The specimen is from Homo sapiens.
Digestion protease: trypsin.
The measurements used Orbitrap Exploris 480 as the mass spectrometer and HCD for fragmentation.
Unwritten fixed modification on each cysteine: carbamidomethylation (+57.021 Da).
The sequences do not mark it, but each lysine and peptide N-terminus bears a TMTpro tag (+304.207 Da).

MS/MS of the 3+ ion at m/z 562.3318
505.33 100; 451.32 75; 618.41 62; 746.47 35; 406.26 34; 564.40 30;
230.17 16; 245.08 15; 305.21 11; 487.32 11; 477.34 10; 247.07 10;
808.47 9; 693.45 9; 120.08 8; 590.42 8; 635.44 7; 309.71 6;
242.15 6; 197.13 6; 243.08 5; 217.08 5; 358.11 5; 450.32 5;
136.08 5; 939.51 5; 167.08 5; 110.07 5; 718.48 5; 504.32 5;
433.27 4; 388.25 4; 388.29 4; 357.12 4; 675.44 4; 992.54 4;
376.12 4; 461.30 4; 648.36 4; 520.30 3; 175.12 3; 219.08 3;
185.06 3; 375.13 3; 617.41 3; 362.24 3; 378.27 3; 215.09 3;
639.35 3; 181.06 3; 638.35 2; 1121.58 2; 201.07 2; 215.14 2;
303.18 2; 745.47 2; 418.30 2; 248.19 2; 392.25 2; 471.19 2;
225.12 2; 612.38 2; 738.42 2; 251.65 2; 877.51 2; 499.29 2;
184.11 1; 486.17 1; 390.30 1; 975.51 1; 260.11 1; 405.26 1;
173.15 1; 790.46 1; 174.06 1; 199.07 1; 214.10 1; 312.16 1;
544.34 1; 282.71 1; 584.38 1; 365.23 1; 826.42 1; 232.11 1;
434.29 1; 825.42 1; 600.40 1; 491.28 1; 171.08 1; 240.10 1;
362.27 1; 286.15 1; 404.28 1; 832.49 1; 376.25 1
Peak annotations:
m/z 505.33: b2
m/z 451.32: y1
m/z 618.41: b3
m/z 746.47: b4
m/z 406.26: b1
m/z 564.40: y2
m/z 245.08: int. DE
m/z 305.21: intact tag
m/z 487.32: b2-H2O
m/z 477.34: a2
m/z 247.07: int. MD
m/z 808.47: y4
m/z 693.45: y3
m/z 590.42: a3
m/z 242.15: int. LQ
m/z 217.08: int. DE-CO
m/z 358.11: int. MDE-H2O
m/z 939.51: y5
m/z 718.48: a4
m/z 675.44: y3-H2O
m/z 992.54: b6
m/z 376.12: int. MDE
m/z 219.08: int. MD-CO
m/z 375.13: int. QMD
m/z 378.27: a1
m/z 1121.58: b7
m/z 877.51: b5
m/z 975.51: b6-NH3
m/z 260.11: int. QM
m/z 790.46: y4-H2O
m/z 282.71: y2(2+)
m/z 232.11: int. QM-CO
m/z 434.29: y1-NH3
m/z 600.40: b3-H2O
Proposed sequence: TVLQMDELK
Confidence: very high, 99%
Calculated mass: 1683.9726 Da
Precursor mass error: +0.6 ppm
Matched intensity: 73%
Cleavages seen: 8 of 8
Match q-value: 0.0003
Source protein: Exosome RNA helicase MTR4 (MTREX, P42285)
Location: 844-852
Neutral mass: 1683.974 Da
Order not shown by the fragments: none